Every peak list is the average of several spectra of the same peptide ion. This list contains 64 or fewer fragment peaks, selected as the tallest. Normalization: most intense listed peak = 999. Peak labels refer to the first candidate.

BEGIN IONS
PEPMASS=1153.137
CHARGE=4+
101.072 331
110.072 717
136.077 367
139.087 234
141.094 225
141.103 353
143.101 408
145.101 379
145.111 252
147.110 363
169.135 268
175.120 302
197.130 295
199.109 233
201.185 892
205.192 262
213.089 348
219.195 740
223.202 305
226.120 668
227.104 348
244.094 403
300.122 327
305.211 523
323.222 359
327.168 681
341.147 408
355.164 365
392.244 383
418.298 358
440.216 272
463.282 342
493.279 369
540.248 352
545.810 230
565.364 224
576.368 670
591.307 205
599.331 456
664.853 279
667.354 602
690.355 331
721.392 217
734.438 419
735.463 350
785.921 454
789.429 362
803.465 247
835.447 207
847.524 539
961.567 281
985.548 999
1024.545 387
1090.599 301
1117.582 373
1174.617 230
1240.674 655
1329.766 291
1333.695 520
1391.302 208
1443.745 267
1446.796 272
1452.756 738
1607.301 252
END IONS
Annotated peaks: y3 at 565.364; y5 at 735.463; b3 at 591.307; b5 at 803.465; b9²⁺ at 599.331; b10²⁺ at 664.853; b11²⁺ at 721.392; b12²⁺ at 785.921; b13²⁺ at 835.447; Q immonium at 101.072; H immonium at 110.072; intact tag at 305.211
Candidates, best first:
* (itraq8)-GNDLVLGSHMLEVC(cam)PSIAAEEK(itraq8)PILDVQHLGIGGK(itraq8) (confidence 0.90)
Elemental formula: C182[13C]21H338N53[15N]3O60S2
Matched intensity: 17%
Backbone bonds with an ion: 9 of 34

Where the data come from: The sample was taken from Escherichia coli. How were the ions fragmented? By HCD.